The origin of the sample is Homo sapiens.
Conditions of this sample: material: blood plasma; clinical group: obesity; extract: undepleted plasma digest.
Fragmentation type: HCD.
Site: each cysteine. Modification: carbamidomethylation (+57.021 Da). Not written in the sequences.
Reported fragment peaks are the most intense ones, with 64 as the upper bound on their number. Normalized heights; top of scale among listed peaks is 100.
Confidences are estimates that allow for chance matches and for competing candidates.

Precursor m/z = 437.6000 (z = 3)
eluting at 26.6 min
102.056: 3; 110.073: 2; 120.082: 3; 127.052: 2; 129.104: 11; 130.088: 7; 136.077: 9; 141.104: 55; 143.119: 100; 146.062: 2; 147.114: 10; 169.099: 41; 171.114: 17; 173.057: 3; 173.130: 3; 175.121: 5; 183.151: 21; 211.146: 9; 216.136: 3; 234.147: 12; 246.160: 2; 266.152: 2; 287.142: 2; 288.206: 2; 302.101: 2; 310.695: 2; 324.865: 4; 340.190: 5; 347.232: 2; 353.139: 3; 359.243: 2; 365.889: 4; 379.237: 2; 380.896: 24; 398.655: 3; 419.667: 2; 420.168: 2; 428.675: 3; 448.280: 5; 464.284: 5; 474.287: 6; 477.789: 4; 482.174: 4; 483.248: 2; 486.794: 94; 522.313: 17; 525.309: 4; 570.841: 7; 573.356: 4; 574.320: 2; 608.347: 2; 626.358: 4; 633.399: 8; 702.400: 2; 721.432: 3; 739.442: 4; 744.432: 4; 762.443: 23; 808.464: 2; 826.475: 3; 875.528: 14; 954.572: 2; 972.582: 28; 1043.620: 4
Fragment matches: 147.114 = y1 | 234.147 = y2 | 347.232 = y3 | 762.443 = y7 | 875.528 = y8 | 972.582 = y9 | 486.794 = y9++ | 324.865 = y9+++ | 1043.620 = y10 | 522.313 = y10++ | 570.841 = y11++ | 380.896 = y11+++ | 171.114 = b1 | 130.088 = y1-NH3 | 216.136 = y2-H2O | 744.432 = y7-H2O | 954.572 = y9-H2O | 477.789 = y9-H2O++ | 574.320 = b11-NH3++ | 143.119 = a1
Assignment: (ac)-KPAPIMGVKLSK, good, 85%
PTMs: acetylation on the N-terminus
Theoretical neutral mass: 1309.7792 Da
Intensity explained: 59%
Precursor neutral mass: 1309.778 Da